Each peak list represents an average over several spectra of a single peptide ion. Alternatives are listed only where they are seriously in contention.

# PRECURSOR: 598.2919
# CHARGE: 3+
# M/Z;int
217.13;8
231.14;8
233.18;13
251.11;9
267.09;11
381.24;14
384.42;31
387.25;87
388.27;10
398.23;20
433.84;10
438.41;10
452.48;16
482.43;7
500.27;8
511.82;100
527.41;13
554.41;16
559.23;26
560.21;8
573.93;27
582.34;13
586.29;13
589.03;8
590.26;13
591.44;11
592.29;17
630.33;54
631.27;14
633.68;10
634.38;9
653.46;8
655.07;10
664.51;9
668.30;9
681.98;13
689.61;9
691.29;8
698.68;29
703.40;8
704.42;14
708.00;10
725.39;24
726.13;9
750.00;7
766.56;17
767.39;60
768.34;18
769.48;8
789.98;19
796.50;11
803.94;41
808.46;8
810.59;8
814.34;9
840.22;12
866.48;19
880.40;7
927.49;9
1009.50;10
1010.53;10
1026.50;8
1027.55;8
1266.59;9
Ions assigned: 233.18 (a2+), 384.42 (y7++), 387.25 (y3+), 388.27 (y3+ isotope), 398.23 (b3+), 433.84 (y8++), 511.82 (y14+++), 527.41 (b4+), 559.23 (y5+), 560.21 (y5+ isotope), 582.34 (b10++), 592.29 (p-H2O+++), 630.33 (y6+), 631.27 (y6+ isotope), 698.68 (y13++), 767.39 (y7+), 768.34 (y7+ isotope), 796.50 (b7-H2O+), 814.34 (b7+), 866.48 (y8+), 927.49 (b8+), 1026.50 (b9+), 1266.59 (y12+)
Call: FLHEASEIVHAGDPDR
Certainty: secure
Next best: none
Modified residues: none
Chemical formula: C78H117N23O26
Bonds covered: 9 of 15
Protein match: DNA topoisomerase 3 (topB, P14294)
Protein positions: 91-106
Residues the ladder does not order: F1-L2, A5-E7, G12-D13, P14-R16

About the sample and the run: Source organism: Escherichia coli. Precursor fragmentation: HCD. Fragments were measured at unit resolution, so match them within 0.5 m/z.